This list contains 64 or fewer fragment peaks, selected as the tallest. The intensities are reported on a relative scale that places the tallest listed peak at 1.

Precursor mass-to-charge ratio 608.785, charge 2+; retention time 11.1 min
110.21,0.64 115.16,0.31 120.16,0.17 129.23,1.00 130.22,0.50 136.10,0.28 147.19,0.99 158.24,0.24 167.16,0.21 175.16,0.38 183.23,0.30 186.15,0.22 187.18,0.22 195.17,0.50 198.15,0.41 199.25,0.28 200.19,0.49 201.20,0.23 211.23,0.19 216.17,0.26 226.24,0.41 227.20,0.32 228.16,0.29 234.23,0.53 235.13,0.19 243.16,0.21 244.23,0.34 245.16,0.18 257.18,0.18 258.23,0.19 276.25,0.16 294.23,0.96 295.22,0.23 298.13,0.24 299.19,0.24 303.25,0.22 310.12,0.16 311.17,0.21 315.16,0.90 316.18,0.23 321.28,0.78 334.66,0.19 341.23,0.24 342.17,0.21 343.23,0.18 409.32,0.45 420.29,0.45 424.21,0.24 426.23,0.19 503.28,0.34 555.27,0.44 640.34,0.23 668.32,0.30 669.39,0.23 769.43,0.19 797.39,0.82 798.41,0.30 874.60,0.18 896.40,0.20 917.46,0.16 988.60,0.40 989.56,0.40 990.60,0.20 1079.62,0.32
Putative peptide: HGDNMLEVSSK - 99%
PTMs: none; Molecular formula: C49H81N15O19S; Calculated monoisotopic mass: 1215.5554 Da; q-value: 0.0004; Observed mass: 1215.555 Da; Peptide ends: one end was not made by the enzyme; Residues whose order the peaks leave open: none
Peaks accounted for:
129.23,y1-H2O
147.19,y1
167.16,a2
195.17,b2
216.17,y2-H2O
234.23,y2
303.25,y3-H2O
310.12,b3
321.28,y3
420.29,y4
424.21,b4
555.27,b5
640.34,a6
668.32,b6
769.43,a7
797.39,b7
798.41,b7 M+1
896.40,b8
1079.62,y10

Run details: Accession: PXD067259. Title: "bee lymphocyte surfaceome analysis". Source species: Apis mellifera. Experimental condition: material: hemocytes; extract: cell-surface tryptic shaving peptides. Enzymatic digestion was performed using trypsin. Spectra from Orbitrap Exploris 240, fragmentation method HCD. Expect fragment mass errors of up to 0.5 m/z.